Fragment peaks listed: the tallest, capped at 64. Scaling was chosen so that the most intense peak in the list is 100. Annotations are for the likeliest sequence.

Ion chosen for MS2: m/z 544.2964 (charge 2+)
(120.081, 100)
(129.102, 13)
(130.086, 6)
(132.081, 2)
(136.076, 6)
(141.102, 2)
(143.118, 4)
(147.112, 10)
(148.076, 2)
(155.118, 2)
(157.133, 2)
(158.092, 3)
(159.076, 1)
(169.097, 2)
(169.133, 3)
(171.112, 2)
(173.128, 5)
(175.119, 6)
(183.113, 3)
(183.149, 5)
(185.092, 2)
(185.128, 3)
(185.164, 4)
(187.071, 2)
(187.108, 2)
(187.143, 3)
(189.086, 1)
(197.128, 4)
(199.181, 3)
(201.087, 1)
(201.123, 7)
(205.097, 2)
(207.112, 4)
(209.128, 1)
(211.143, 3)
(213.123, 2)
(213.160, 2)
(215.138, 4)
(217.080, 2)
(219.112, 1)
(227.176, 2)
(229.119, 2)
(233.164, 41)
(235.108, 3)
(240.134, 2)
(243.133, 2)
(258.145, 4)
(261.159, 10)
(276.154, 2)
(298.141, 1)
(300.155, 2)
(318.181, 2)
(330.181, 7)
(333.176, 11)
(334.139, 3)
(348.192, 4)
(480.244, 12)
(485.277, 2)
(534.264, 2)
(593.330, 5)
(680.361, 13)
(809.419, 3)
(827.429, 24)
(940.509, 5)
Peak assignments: 120.081 = immonium F; 129.102 = y1-18; 130.086 = y1-17; 147.112 = y1; 159.076 = internal GQ[+0.9840]-28; 173.128 = internal SL-28; 183.113 = internal SL-18; 187.071 = internal GQ[+0.9840]; 201.123 = internal SL; 205.097 = internal FG; 207.112 = internal FS-28; 233.164 = a2; 235.108 = internal FS; 258.145 = y2-18; 261.159 = b2; 276.154 = y2; 318.181 = internal LFG; 330.181 = internal LFS-18; 333.176 = y3; 334.139 = internal FGQ[+0.9840]; 348.192 = internal LFS; 480.244 = y4; 593.330 = y5; 680.361 = y6; 809.419 = y7-18; 827.429 = y7; 940.509 = y8
Putative peptide: FLFSLFGQ[+0.9840]K (99%)
Modified residues: deamidation on Q8
Elemental formula: C55H78N10O13
Calculated monoisotopic mass: 1086.5750 Da
Protein match: Aminoacyl tRNA synthase complex-interacting multifunctional protein 2 (AIMP2, Q13155)
Stretches of unproven order: none

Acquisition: Material from Homo sapiens was analysed. The sample: strain: HEK293T; material: cells; genotype: empty vector; medium: DMEM with 10% fetal bovine serum; time: 48 h after transfection. The peptides come from proteins digested with trypsin. Acquisition: HCD on Q Exactive.